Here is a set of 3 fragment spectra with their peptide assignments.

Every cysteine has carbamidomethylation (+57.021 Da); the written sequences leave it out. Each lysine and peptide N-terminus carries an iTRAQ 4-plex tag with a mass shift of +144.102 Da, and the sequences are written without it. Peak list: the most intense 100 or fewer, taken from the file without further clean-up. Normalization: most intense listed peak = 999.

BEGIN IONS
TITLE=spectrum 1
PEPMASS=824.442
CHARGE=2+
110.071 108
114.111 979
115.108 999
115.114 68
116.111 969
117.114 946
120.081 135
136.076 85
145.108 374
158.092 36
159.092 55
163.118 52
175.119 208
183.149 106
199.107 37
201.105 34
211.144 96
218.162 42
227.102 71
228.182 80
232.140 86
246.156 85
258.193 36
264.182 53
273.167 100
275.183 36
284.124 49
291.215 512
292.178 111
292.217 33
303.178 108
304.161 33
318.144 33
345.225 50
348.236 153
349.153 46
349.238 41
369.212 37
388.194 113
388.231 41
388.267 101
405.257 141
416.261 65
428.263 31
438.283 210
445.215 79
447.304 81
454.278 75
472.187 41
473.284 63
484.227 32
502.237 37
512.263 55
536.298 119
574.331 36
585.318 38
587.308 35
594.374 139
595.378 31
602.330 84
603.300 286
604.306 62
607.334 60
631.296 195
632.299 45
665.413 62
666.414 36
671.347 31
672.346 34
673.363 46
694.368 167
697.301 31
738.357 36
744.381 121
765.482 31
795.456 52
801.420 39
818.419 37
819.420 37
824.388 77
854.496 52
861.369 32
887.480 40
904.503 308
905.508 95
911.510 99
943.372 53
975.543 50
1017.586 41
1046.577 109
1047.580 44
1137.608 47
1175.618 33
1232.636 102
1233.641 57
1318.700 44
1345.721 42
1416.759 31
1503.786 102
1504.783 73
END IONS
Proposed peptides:
  SALGEAAGAAGFNVLR (confidence 0.90)
Explained peaks: 114.111 reporter, 115.108 reporter, 115.114 reporter, 116.111 reporter, 117.114 reporter, 120.081 immonium F, 145.108 tag ion, 158.092 y1-NH3, 175.119 y1, 232.140 b1, 275.183 a2, 303.178 b2, 388.267 a3, 416.261 b3, 473.284 b4, 574.331 a5, 602.330 b5, 673.363 b6, 801.420 b8, 887.480 y9-NH3, 904.503 y9, 905.508 y9 13C, 975.543 y10, 1046.577 y11, 1047.580 y11 13C, 1175.618 y12, 1232.636 y13, 1233.641 y13 13C, 1345.721 y14, 1416.759 y15

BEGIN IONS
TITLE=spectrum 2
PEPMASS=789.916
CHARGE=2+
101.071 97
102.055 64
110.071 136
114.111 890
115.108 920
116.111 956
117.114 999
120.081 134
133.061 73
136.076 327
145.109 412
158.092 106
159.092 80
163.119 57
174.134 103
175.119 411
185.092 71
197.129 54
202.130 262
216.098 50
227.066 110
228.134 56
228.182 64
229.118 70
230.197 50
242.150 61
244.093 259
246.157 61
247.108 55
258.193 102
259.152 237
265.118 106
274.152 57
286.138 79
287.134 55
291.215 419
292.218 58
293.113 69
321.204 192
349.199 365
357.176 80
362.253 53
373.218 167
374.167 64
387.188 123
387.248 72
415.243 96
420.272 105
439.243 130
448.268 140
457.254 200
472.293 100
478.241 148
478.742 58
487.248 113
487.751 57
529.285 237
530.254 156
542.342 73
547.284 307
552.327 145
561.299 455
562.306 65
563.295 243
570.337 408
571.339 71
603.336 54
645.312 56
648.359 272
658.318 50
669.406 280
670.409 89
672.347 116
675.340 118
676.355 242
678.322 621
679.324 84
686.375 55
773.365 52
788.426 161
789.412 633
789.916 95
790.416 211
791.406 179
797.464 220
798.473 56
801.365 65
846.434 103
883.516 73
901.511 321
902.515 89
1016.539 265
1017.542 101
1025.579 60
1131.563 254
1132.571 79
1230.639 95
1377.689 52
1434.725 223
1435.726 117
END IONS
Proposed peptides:
  GFVDDIIQPSSTR (confidence 0.99)
Explained peaks: 101.071 immonium Q, 114.111 reporter, 115.108 reporter, 116.111 reporter, 117.114 reporter, 120.081 immonium F, 145.109 tag ion, 158.092 y1-NH3, 174.134 a1, 175.119 y1, 202.130 b1, 321.204 a2, 349.199 b2, 420.272 a3, 448.268 b3, 530.254 y5-NH3, 547.284 y5, 563.295 b4, 658.318 y6-NH3, 675.340 y6, 678.322 b5, 679.324 b5 13C, 789.916 precursor²⁺, 901.511 y8, 902.515 y8 13C, 1016.539 y9, 1017.542 y9 13C, 1131.563 y10, 1132.571 y10 13C, 1230.639 y11

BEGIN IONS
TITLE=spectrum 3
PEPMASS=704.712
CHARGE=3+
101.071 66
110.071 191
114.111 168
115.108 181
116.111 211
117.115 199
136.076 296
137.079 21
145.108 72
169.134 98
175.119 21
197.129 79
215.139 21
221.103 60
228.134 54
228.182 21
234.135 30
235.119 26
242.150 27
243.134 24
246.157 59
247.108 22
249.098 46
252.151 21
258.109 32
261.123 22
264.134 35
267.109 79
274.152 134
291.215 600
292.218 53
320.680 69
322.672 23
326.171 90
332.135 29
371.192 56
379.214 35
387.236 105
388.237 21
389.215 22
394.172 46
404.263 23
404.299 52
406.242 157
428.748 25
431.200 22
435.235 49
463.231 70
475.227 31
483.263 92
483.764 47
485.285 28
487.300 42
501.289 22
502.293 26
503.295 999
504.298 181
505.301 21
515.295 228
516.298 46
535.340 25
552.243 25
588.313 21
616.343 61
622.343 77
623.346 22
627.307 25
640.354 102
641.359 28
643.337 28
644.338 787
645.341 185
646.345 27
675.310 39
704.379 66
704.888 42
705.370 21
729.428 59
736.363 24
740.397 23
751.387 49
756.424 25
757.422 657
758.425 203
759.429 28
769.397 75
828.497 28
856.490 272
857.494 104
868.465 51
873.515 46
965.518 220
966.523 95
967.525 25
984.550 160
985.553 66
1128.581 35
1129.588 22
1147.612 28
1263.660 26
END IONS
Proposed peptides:
  ELQELVQYPVEHPDK (confidence 0.99)
Explained peaks: 101.071 immonium Q, 110.071 immonium H, 114.111 reporter, 115.108 reporter, 116.111 reporter, 117.115 reporter, 136.076 immonium Y, 137.079 immonium Y 13C, 145.108 tag ion, 169.134 int. PV-CO, 197.129 int. PV, 215.139 int. EL-CO, 228.134 int. VQ, 235.119 int. HP, 242.150 int. LQ, 243.134 int. EL, 246.157 a1, 249.098 int. EH-H2O, 252.151 y3²⁺, 258.109 int. QE, 261.123 int. YP, 267.109 int. EH, 274.152 b1, 291.215 y1, 292.218 y1 13C, 320.680 y4²⁺, 326.171 int. PVE, 371.192 int. LQE, 387.236 b2, 388.237 b2 13C, 389.215 y2-NH3, 406.242 y2, 463.231 int. PVEH, 483.263 y7²⁺, 483.764 y7²⁺ 13C, 485.285 y3-H2O, 487.300 a3, 503.295 y3, 504.298 y3 13C, 505.301 y3 13C2, 515.295 b3, 516.298 b3 13C, 616.343 a4, 622.343 y4-H2O, 623.346 y4-H2O 13C, 627.307 b4-NH3, 640.354 y4, 641.359 y4 13C, 644.338 b4, 645.341 b4 13C, 646.345 b4 13C2, 675.310 int. PVEHPD, 729.428 a5, 740.397 b5-NH3, 751.387 y5-H2O, 757.422 b5, 758.425 b5 13C, 759.429 b5 13C2, 769.397 y5, 828.497 a6, 856.490 b6, 857.494 b6 13C, 868.465 y6, 965.518 y7, 966.523 y7 13C, 967.525 y7 13C2, 984.550 b7, 985.553 b7 13C, 1128.581 y8, 1129.588 y8 13C, 1147.612 b8

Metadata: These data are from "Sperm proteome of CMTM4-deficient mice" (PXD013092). The sample derives from Mus musculus. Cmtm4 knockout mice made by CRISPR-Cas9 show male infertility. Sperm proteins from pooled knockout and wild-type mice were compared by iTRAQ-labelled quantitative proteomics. The sample: material: sperm; itraq mix: Cmtm4 knockout and wild type. Enzyme used for proteolysis: trypsin. The data come from Q Exactive.